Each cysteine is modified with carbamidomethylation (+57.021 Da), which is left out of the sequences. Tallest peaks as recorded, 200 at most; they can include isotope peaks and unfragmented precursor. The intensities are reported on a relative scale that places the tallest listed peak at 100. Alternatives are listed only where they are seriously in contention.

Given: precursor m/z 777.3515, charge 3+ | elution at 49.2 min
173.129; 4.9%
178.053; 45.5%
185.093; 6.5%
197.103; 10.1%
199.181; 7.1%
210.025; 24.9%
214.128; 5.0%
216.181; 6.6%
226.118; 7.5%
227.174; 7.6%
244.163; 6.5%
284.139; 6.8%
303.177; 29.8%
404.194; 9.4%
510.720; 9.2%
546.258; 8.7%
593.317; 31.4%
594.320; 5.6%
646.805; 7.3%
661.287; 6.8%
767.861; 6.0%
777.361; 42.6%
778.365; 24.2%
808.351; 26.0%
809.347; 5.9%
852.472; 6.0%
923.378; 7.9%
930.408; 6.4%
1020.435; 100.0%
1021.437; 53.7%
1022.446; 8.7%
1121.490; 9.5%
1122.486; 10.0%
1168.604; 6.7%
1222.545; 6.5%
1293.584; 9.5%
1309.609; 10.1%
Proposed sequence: GRPGPQPWCATTPN[+0.9840]FDQDQR at M+1
ID confidence: 90%
Modified residues: deamidation on N14
Formula: C99H145N31O33S
Monoisotopic mass: 2328.0342 Da
Bonds covered: 11 of 19
Residues whose order the peaks leave open: G1-R2, P3-Q6, P7-C9, Q17-D18, Q19-R20
Peak labels:
b2-NH3 197.10
b2 214.13
internal-PQ 226.12
internal-PW 284.14
y2 303.18
y8²⁺ 510.72
y4 546.26
b6 593.32
b6 iso1 594.32
b12-NH3²⁺ 646.81
y5 661.29
y6 808.35
y7 923.38
y8 1020.44
y8 iso1 1021.44
y8 iso2 1022.45
y9 1121.49
y9 iso1 1122.49
y10 1222.55
y11 1293.58
b12 1309.61

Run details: The biological material was derived from Homo sapiens. Proteins were subjected to digestion with trypsin. Measurements were performed with Q Exactive HF as the instrument.